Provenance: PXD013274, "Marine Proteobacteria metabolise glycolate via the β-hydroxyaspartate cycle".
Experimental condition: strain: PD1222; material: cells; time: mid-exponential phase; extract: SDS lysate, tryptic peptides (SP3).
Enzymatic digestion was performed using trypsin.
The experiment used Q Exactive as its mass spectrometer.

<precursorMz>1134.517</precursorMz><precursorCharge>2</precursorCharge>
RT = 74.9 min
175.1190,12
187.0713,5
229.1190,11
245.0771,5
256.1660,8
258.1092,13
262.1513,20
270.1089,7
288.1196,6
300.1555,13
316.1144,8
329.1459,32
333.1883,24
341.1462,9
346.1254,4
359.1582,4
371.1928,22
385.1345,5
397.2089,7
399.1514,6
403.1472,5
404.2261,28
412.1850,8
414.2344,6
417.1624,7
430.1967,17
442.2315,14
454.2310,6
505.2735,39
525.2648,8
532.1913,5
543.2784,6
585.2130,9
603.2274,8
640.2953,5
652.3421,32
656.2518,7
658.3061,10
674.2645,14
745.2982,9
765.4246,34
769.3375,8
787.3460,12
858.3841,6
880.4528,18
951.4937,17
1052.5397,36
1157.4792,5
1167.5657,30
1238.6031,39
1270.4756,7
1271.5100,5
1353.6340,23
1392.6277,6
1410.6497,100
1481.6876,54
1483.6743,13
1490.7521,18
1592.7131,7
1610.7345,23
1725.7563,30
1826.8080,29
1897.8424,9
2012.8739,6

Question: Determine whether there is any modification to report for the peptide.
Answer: Modifications to report: none.

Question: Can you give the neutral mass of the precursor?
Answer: The neutral mass is 2267.019 Da, from (m/z − 1.00728) × 2.

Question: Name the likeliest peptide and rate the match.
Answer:
  AAIDATDEAGDADTADLFTAASR (prob. 99%)

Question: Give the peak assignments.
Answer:
* 1410.6497 = y14
* 1481.6876 = y15
* 505.2735 = y5
* 1238.6031 = y12
* 1052.5397 = y10
* 765.4246 = y7
* 652.3421 = y6
* 1167.5657 = y11
* 1725.7563 = y17
* 1826.8080 = y18
* 404.2261 = y4
* 333.1883 = y3
* 1353.6340 = y13
* 1610.7345 = y16
* 371.1928 = b4
* 262.1513 = y2
* 880.4528 = y8
* 951.4937 = y9
* 442.2315 = b5
* 258.1092 = int. EAG
* 300.1555 = int. AID
* 787.3460 = b8
* 175.1190 = y1
* 229.1190 = int. ID
* 658.3061 = b7
* 1897.8424 = y19
* 769.3375 = b8-H2O
* 525.2648 = b6-H2O
* 256.1660 = b3
* 316.1144 = int. DEA
* 1592.7131 = y16-H2O
* 270.1089 = int. DAT-H2O
* 417.1624 = int. ATDE
* 2012.8739 = y20
* 543.2784 = b6
* 288.1196 = int. DAT
* 858.3841 = b9
* 414.2344 = a5
* 403.1472 = int. DATD
* 640.2953 = b7-H2O
* 187.0713 = int. DA
* 245.0771 = int. DE
* 346.1254 = int. TDE
* 359.1582 = int. ADTA

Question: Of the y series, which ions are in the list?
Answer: y1, y2, y3, y4, y5, y6, y7, y8, y9, y10, y11, y12, y13, y14, y15, y16, y17, y18, y19 and y20.

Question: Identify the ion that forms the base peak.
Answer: m/z 1410.6497 is due to y14, that is, the last 14 residues (GDADTADLFTAASR), charge 1+.

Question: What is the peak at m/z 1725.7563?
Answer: The m/z 1725.7563 peak is y17, meaning the last 17 residues (DEAGDADTADLFTAASR), charge 1+.